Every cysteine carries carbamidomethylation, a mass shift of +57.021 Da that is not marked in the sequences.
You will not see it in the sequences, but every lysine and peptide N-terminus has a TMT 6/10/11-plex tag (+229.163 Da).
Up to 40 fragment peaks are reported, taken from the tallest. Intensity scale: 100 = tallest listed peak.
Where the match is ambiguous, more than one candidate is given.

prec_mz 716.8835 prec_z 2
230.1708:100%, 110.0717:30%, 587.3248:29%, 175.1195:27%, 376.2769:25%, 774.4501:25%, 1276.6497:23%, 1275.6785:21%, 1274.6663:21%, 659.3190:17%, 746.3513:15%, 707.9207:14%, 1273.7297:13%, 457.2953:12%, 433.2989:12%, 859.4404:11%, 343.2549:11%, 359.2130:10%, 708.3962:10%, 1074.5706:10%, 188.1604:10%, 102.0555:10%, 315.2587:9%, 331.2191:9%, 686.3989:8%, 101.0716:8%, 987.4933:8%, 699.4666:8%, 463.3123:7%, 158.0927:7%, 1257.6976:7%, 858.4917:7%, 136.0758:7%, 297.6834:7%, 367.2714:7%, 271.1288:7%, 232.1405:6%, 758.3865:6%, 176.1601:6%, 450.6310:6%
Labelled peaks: 175.12 is y1 +R, 774.45 is y7, 1074.57 is y10 +NAD, 359.21 is b1 +E, 659.32 is b4 +NAD, 746.35 is b5 +S, 859.44 is b6 +L, 987.49 is b7 +Q, 158.09 is y1-17, 331.22 is a1, 101.07 is imm. Q, 102.06 is imm. E, 230.17 is whole tag
Interpretation: ENADSLQASLR (confidence 99%)
Mods: only the fixed ones
Formula: C56[13C]4H102N17[15N]O22
Monoisotopic mass: 1431.7521 Da
Error: +0.3 ppm
Explained intensity: 44%
Bond coverage: 6 of 10
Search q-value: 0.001
Organism: Homo sapiens

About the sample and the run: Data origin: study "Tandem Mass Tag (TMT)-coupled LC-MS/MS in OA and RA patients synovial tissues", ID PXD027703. Derived from Homo sapiens. Synovial tissue lysed in SDT buffer (SDS, Tris, DTT), trypsin digestion, TMT labelling, high pH reversed-phase fractionation into fractions, LC-MS/MS on Q Exactive. Conditions of this sample: run type: fraction series; material: synovial tissue; mixed groups: rheumatoid arthritis pools and osteoarthritis pools; extract: high pH reversed-phase peptide fraction. Proteins were proteolysed with trypsin. Acquisition details: instrument Q Exactive, fragmentation HCD.